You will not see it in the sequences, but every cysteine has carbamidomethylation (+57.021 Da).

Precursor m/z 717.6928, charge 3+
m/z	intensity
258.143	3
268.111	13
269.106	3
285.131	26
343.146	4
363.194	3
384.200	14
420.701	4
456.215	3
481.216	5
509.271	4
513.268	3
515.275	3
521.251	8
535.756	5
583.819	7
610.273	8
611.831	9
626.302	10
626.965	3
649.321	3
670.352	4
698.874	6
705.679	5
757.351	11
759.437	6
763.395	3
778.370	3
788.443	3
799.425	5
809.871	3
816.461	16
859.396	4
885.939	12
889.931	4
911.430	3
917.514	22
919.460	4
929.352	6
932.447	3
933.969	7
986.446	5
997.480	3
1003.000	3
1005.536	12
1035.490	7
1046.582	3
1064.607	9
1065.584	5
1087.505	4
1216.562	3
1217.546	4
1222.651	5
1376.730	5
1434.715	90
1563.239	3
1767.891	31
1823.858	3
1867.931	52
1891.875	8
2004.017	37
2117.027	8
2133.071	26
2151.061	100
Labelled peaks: y6 759.437 | y7 +G 816.461 | y8 +T 917.514 | y11 +GTF 1222.651 | y11^2 611.831 | y14^2 +MTA 763.395 | y16 +NQ 1767.891 | y17^2 +V 933.969 | y18 +H 2004.017 | b2 +FH 285.131 | b3 +V 384.200 | b5 +NQ 626.302 | b6 +M 757.351 | b9 +TAG 986.446 | b10 +T 1087.505 | b17 1891.875 | b18^2 +L 1003.000 | y7-17 799.425 | y9-18 1046.582 | y13-18 1376.730 | b4-17 481.216 | b7-18^2 420.701 | b8-18 911.430 | b8-18^2 456.215 | b11-18 1216.562 | b11-17 1217.546
Top candidate: FHVNQMTAGTFTGNKEQLK (99%)
Molecular formula: C94H147N27O29S | Mass error: -0.6 ppm | Backbone bonds with an ion: 13 of 18 | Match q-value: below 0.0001 | Taxon: Flavobacterium johnsoniae | Precursor neutral mass: 2150.057 Da | Residues whose order the peaks leave open: N4-Q5, T7-A8, N14-Q17

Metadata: The analysed material came from Flavobacterium johnsoniae. The digesting enzyme was trypsin. Analysis was carried out on timsTOF Pro.